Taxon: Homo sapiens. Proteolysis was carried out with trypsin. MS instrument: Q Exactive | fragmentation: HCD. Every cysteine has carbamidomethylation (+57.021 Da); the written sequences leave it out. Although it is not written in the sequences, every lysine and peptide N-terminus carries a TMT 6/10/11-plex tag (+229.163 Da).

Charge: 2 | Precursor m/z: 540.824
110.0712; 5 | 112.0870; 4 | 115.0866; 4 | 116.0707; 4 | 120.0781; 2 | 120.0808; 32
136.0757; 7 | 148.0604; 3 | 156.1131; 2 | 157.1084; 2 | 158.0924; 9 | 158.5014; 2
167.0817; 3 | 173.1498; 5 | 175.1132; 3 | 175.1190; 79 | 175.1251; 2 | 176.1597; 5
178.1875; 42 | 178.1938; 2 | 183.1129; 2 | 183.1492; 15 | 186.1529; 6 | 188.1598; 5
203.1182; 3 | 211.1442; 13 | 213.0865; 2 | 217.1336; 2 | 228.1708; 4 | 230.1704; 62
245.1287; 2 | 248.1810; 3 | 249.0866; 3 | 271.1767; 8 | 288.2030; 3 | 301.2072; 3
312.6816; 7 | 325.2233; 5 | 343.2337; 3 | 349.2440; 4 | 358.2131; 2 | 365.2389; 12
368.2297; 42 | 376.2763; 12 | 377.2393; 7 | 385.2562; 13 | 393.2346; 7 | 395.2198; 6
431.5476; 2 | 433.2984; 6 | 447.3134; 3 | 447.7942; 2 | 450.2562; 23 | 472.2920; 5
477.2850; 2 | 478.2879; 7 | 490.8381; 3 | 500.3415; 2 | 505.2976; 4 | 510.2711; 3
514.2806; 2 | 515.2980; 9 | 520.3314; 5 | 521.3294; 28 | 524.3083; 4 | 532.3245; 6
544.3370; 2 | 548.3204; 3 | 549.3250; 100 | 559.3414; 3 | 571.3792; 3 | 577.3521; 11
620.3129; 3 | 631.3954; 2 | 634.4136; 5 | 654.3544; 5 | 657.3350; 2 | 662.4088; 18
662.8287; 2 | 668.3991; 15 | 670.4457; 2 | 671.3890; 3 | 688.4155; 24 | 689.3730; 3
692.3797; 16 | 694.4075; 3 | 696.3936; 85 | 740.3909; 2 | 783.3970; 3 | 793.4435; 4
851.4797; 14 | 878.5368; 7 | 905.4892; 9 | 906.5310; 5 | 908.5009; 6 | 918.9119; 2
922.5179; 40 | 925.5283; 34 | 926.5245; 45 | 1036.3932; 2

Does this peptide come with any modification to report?
No, there is none to report.

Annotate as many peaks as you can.
549.3250 (b3), 696.3936 (b4), 175.1190 (y1), 230.1704 (cleaved tag), 368.2297 (y3-NH3), 120.0808 (immonium F), 521.3294 (a3), 688.4155 (y6), 450.2562 (b2), 668.3991 (a4), 183.1492 (internal PL-CO), 385.2562 (y3), 211.1442 (internal PL), 365.2389 (a1), 158.0924 (y1-NH3), 515.2980 (y4-NH3), 271.1767 (y2-NH3), 878.5368 (a6), 136.0757 (immonium Y), 393.2346 (b1), 532.3245 (y4), 906.5310 (b6), 112.0870 (immonium R-NH3), 793.4435 (b5), 288.2030 (y2), 671.3890 (y6-NH3), 631.3954 (y5), 358.2131 (internal FPL), 217.1336 (internal FP-CO), 245.1287 (internal FP), 157.1084 (y1-H2O)

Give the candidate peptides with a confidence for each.
YGVFPLR
Chance of being right: 0.98

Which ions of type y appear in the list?
y1, y2, y3, y4, y5 and y6.

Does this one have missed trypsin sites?
None present.

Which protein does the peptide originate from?
DNA topoisomerase 2-alpha (TOP2A, P11388), residues 481 to 487; it is shared, with other genes numbering 1.